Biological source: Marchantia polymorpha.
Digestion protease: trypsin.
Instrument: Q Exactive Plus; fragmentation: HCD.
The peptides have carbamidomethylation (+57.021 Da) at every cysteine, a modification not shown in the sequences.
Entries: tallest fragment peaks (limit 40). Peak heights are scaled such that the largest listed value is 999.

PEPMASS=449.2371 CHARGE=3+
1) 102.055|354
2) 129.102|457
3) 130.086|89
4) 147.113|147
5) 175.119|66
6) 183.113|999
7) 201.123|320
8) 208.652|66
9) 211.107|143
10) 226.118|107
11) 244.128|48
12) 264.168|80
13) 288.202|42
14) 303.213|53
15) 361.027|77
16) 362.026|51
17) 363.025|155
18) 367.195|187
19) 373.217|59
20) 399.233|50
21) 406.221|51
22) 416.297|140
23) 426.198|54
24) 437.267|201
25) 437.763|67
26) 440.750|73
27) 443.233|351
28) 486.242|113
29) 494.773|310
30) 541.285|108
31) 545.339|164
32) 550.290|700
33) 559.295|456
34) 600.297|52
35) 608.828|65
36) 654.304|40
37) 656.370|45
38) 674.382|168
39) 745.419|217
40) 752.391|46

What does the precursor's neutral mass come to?
Multiplying (m/z − 1.00728) by 3 gives a neutral mass of 1344.689 Da.

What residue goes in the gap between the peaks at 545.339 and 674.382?
gap=129.043; residue=glutamate (E); residue mass=129.043

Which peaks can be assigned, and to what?
102.055 is a_1, 129.102 is y_1-H2O, 130.086 is y_1-NH3, 147.113 is y_1, 201.123 is a_2, 208.652 is y_3++, 211.107 is b_2-H2O, 244.128 is int DK, 264.168 is y_4-H2O++, 303.213 is y_2, 373.217 is y_6++, 399.233 is int ELR, 406.221 is y_10+++, 416.297 is y_3, 443.233 is precursor-H2O+++, 494.773 is y_8++, 545.339 is y_4, 550.290 is y_9-H2O++, 559.295 is y_9++, 600.297 is b_10++, 608.828 is y_10++, 654.304 is b_6-H2O, 656.370 is y_5-H2O, 674.382 is y_5, 745.419 is y_6

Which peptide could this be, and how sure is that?
EVEDKAEELRK (99%)